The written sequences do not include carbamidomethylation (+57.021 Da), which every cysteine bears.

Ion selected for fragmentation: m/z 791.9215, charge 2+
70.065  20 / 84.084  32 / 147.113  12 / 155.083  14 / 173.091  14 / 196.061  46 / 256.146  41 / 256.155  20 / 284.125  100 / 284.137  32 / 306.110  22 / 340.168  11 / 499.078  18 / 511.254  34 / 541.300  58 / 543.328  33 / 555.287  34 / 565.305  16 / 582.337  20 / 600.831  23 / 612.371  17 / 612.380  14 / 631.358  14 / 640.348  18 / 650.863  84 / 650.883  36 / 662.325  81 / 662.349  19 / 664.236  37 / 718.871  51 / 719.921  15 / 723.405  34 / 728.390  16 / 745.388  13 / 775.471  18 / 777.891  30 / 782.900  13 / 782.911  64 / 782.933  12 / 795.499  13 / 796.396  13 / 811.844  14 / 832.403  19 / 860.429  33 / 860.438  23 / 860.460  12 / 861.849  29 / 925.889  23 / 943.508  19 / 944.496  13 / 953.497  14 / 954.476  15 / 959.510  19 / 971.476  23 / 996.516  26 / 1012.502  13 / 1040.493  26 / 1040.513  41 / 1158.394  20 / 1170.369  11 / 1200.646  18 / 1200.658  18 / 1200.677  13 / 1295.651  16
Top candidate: no confident match

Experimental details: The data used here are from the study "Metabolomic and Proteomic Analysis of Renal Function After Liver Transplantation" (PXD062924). Origin (species): Homo sapiens. Sample conditions: run type: pooled QC; method: iterative MS/MS, 8 µl injection, HSA/immunoglobulin depleted. The protease used was trypsin. Fragmentation: CID.